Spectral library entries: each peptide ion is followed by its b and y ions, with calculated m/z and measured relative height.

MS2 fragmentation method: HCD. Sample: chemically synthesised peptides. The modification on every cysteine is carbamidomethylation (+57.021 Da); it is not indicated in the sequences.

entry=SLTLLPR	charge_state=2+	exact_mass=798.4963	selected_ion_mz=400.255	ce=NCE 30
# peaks
175.119 : 7.42 <y1>
201.123 : 21.58 <b2>
249.674 : 0.91 <y4(2+)>
272.172 : 18.48 <y2>
300.197 : 0.38 <y5(2+)>
302.171 : 5.15 <b3>
385.256 : 33.18 <y3>
415.255 : 0.31 <b4>
498.340 : 30.40 <y4>
599.388 : 100.00 <y5>
712.472 : 0.42 <y6>

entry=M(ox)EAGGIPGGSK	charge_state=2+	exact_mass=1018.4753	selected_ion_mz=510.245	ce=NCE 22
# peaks
147.113 : 0.99 <y1>
277.085 : 85.60 <b2>
291.166 : 1.27 <y3>
348.122 : 53.66 <b3>
348.188 : 1.97 <y4>
372.206 : 1.33 <y9(2+)>
405.144 : 7.01 <b4>
445.241 : 99.85 <y5>
462.165 : 5.67 <b5>
558.325 : 5.11 <y6>
575.249 : 33.01 <b6>
615.346 : 15.88 <y7>
672.367 : 100.00 <y8>
743.405 : 96.09 <y9>
872.447 : 7.46 <y10>

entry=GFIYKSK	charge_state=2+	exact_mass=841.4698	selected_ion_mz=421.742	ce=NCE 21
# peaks
147.113 : 17.66 <y1>
205.097 : 45.58 <b2>
234.145 : 5.84 <y2>
318.181 : 14.37 <b3>
319.697 : 42.80 <y5(2+)>
362.240 : 11.57 <y3>
393.231 : 15.12 <y6(2+)>
525.303 : 92.58 <y4>
638.387 : 100.00 <y5>
696.372 : 13.92 <b6>

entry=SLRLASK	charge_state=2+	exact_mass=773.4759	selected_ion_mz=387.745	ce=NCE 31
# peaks
147.113 : 100.00 <y1>
201.123 : 36.67 <b2>
234.145 : 86.08 <y2>
541.346 : 30.42 <b5>
628.378 : 46.34 <b6>

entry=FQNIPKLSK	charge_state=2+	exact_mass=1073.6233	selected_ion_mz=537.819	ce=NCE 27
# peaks
147.113 : 7.71 <y1>
234.145 : 11.82 <y2>
276.134 : 69.58 <b2>
347.229 : 7.13 <y3>
390.177 : 34.69 <b3>
400.255 : 1.62 <y7(2+)>
464.285 : 17.63 <y8(2+)>
475.324 : 1.81 <y4>
503.261 : 14.40 <b4>
572.377 : 89.94 <y5>
600.314 : 0.57 <b5>
685.461 : 18.88 <y6>
728.409 : 0.64 <b6>
799.504 : 100.00 <y7>
841.493 : 5.72 <b7>
927.562 : 3.12 <y8>
928.525 : 6.26 <b8>

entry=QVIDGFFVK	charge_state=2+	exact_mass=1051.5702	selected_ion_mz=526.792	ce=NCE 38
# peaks
147.113 : 93.12 <y1>
228.134 : 25.83 <b2>
246.181 : 81.45 <y2>
341.218 : 2.68 <b3>
393.250 : 61.43 <y3>
513.267 : 0.78 <b5>
540.318 : 12.72 <y4>
597.340 : 71.78 <y5>
712.366 : 100.00 <y6>
825.451 : 48.75 <y7>
924.519 : 4.27 <y8>

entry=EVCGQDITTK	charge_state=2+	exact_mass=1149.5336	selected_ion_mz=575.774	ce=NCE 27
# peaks
147.113 : 6.99 <y1>
229.118 : 15.78 <b2>
248.160 : 11.28 <y2>
349.208 : 30.08 <y3>
353.193 : 0.63 <y6(2+)>
381.703 : 0.36 <y7(2+)>
389.149 : 4.88 <b3>
461.719 : 100.00 <y8(2+)>
462.292 : 9.53 <y4>
511.253 : 5.69 <y9(2+)>
574.229 : 2.25 <b5>
577.319 : 27.42 <y5>
689.256 : 0.61 <b6>
705.378 : 13.61 <y6>
762.399 : 89.36 <y7>
802.340 : 1.00 <b7>
922.430 : 78.96 <y8>
1021.498 : 0.52 <y9>

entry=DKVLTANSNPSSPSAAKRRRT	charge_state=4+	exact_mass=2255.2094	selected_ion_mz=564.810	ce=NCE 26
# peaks
244.129 : 5.20 <b2>
343.198 : 4.31 <b3>
348.212 : 2.82 <y9(3+)>
371.708 : 1.70 <b7(2+)>
415.224 : 4.71 <b8(2+)>
438.585 : 45.68 <y12(3+)>
456.282 : 10.35 <b4>
472.246 : 3.78 <b9(2+)>
476.599 : 7.32 <y13(3+)>
505.610 : 6.59 <y14(3+)>
521.815 : 9.84 <y9(2+)>
543.624 : 2.45 <y15(3+)>
557.329 : 4.05 <b5>
565.331 : 42.26 <y10(2+)>
567.303 : 3.46 <y16(3+)>
600.986 : 5.45 <y17(3+)>
608.847 : 12.83 <y11(2+)>
628.366 : 6.26 <b6>
638.680 : 6.46 <y18(3+)>
657.373 : 100.00 <y12(2+)>
671.703 : 6.12 <y19(3+)>
714.395 : 10.21 <y13(2+)>
714.401 : 10.21 <y20(3+)>
742.409 : 3.88 <b7>
757.911 : 4.02 <y14(2+)>
814.932 : 1.85 <y15(2+)>
829.441 : 5.43 <b8>
943.484 : 5.80 <b9>

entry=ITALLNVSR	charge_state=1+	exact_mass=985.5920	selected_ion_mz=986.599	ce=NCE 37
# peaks
175.119 : 98.00 <y1>
215.139 : 17.90 <b2>
262.151 : 31.01 <y2>
286.176 : 100.00 <b3>
399.260 : 76.03 <b4>
475.262 : 16.08 <y4>

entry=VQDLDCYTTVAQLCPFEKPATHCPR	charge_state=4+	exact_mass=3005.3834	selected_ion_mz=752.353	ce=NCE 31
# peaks
175.119 : 17.00 <y1>
228.134 : 50.54 <b2>
272.172 : 13.42 <y2>
343.161 : 24.69 <b3>
419.703 : 7.22 <y7(2+)>
432.202 : 8.91 <y3>
456.245 : 7.60 <b4>
483.751 : 8.72 <y8(2+)>
500.568 : 12.63 <y12(3+)>
569.261 : 5.87 <y4>
571.272 : 13.29 <b5>
621.806 : 7.64 <y10(2+)>
670.332 : 100.00 <y11(2+)>
671.333 : 22.99 <y17(3+)>
731.303 : 17.30 <b6>
741.346 : 10.52 <y6>
750.348 : 75.93 <y12(2+)>
806.890 : 45.14 <y13(2+)>
838.399 : 73.00 <y7>
870.919 : 33.33 <y14(2+)>
894.366 : 11.63 <b7>
906.438 : 89.40 <y15(2+)>
955.972 : 31.49 <y16(2+)>
966.494 : 11.54 <y8>
1006.496 : 30.69 <y17(2+)>
1057.020 : 16.15 <y18(2+)>
1138.551 : 10.30 <y19(2+)>
1242.605 : 9.28 <y10>
1339.658 : 25.59 <y11>